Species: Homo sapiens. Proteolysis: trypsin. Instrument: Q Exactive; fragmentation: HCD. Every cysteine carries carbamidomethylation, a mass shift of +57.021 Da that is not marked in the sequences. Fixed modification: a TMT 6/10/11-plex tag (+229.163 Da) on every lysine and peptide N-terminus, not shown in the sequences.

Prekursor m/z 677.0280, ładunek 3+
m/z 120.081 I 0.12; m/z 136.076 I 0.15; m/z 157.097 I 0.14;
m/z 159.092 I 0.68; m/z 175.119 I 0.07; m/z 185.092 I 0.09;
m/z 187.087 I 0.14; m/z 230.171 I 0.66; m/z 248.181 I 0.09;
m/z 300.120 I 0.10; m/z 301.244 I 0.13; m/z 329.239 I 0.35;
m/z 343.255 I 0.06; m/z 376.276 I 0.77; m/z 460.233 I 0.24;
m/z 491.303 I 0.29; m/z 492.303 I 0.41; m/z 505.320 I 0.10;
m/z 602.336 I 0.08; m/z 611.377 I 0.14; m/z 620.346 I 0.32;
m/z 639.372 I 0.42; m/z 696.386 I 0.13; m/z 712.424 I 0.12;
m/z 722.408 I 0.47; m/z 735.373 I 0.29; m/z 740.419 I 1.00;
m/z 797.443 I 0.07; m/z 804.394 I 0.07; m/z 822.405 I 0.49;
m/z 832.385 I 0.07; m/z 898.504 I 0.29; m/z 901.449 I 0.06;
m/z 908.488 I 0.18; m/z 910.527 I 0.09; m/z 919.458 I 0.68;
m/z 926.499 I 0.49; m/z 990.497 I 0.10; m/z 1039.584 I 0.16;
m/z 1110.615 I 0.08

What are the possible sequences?
VYFTWLAPSDEDK, 99%

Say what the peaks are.
120.081 [imm(F)], 136.076 [imm(Y)], 157.097 [PS-28 internal], 159.092 [imm(W)], 185.092 [PS internal], 230.171 [whole tag], 300.120 [PSD internal], 301.244 [a1], 329.239 [b1], 376.276 [y1], 460.233 [y6^2], 491.303 [y2], 492.303 [b2], 602.336 [y3-18], 611.377 [a3], 620.346 [y3], 639.372 [b3], 712.424 [a4], 722.408 [b4-18], 735.373 [y4], 740.419 [b4], 804.394 [y5-18], 822.405 [y5], 898.504 [a5], 901.449 [y6-18], 908.488 [b5-18], 919.458 [y6], 926.499 [b5], 990.497 [y7], 1039.584 [b6], 1110.615 [b7]

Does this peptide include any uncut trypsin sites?
Missed sites: 0.

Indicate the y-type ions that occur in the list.
y1, y2, y3, y4, y5, y6 and y7.

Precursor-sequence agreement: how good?
The calculated m/z comes out at 677.0276, for an error of +0.6 ppm.